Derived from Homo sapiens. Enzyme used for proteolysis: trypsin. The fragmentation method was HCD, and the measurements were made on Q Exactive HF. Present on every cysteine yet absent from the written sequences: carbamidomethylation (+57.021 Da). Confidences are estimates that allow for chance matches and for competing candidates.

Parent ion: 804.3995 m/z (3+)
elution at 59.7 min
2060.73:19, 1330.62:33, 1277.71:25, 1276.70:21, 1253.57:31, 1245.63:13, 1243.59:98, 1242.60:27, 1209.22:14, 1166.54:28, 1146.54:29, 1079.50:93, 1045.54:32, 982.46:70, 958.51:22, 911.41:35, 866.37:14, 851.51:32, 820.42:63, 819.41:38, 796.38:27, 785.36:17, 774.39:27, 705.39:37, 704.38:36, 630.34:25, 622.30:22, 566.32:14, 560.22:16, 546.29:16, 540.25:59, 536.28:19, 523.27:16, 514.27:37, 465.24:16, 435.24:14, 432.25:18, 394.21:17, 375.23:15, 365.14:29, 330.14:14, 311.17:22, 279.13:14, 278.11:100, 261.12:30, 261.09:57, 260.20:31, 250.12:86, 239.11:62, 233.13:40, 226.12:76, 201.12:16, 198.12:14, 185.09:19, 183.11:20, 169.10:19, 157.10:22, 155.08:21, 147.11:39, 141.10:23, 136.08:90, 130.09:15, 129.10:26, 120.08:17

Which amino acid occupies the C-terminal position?
K = lysine.

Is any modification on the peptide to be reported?
Negative.

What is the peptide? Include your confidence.
* PGAPGHLGSLASLSSPADSYNEGVK - 99%

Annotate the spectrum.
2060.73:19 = unknown, 1330.62:33 = unknown, 1277.71:25 = unknown, 1276.70:21 = unknown, 1253.57:31 = y12, 1245.63:13 = unknown, 1243.59:98 = unknown, 1242.60:27 = unknown, 1209.22:14 = unknown, 1166.54:28 = y11, 1146.54:29 = unknown, 1079.50:93 = y10, 1045.54:32 = b12, 982.46:70 = y9, 958.51:22 = b11, 911.41:35 = y8, 866.37:14 = unknown, 851.51:32 = unknown, 820.42:63 = unknown, 819.41:38 = y16^2, 796.38:27 = y7, 785.36:17 = unknown, 774.39:27 = b9, 705.39:37 = unknown, 704.38:36 = unknown, 630.34:25 = b7, 622.30:22 = unknown, 566.32:14 = unknown, 560.22:16 = unknown, 546.29:16 = y5, 540.25:59 = y10^2, 536.28:19 = unknown, 523.27:16 = b12^2, 514.27:37 = b12-H2O^2, 465.24:16 = unknown, 435.24:14 = b10-H2O^2, 432.25:18 = y4, 394.21:17 = unknown, 375.23:15 = unknown, 365.14:29 = SYN internal, 330.14:14 = unknown, 311.17:22 = unknown, 279.13:14 = unknown, 278.11:100 = YN internal, 261.12:30 = unknown, 261.09:57 = unknown, 260.20:31 = unknown, 250.12:86 = YN-CO internal, 239.11:62 = unknown, 233.13:40 = unknown, 226.12:76 = b3, 201.12:16 = SL internal, 198.12:14 = a3, 185.09:19 = SP internal, 183.11:20 = SL-H2O internal, 169.10:19 = AP internal, 157.10:22 = GV internal, 155.08:21 = b2, 147.11:39 = y1, 141.10:23 = AP-CO internal, 136.08:90 = immonium Y, 130.09:15 = y1-NH3, 129.10:26 = y1-H2O, 120.08:17 = unknown

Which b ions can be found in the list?
b2, b3, b7, b9, b11 and b12.

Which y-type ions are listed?
y1, y4, y5, y7, y8, y9, y10, y11, y12 and y16.

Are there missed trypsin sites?
No site was missed.